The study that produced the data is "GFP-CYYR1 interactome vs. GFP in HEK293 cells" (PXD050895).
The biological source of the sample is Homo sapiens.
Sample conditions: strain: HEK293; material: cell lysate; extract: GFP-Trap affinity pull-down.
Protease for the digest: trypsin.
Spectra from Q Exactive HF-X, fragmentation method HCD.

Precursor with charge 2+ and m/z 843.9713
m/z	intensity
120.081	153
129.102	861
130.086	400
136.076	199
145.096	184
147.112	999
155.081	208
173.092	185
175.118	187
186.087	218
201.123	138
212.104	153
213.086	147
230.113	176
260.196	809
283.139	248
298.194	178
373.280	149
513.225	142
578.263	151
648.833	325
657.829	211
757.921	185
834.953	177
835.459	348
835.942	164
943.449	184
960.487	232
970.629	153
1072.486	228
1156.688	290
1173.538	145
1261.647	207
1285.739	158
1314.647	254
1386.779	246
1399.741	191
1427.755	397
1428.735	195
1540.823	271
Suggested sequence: ATQTEGELRVTQILK (0.99)
PTMs: none
Chemical formula: C72H127N21O25
Calculated mass: 1685.9312 Da
Matched intensity: 75%
Source protein: BolA-like protein 3 (BOLA3, Q53S33)
Location: 27-41
Species: Homo sapiens
Specificity: one end was not made by the enzyme
Labelled peaks:
147.112	y1
129.102	y1-H2O
260.196	y2
130.086	y1-NH3
1427.755	b13
835.459	precursor-NH3++
648.833	b12-H2O++
1156.688	y10
1540.823	b14
1314.647	b12
283.139	b3-H2O
1386.779	y12
657.829	b12++
155.081	b2-H2O
1399.741	a13
757.921	y13++
173.092	b2
145.096	a2
834.953	precursor-H2O++
230.113	int(TQ)
1285.739	y11
970.629	y8
212.104	int(TQ-H2O)
373.280	y3
513.225	b5-H2O
201.123	int(VT)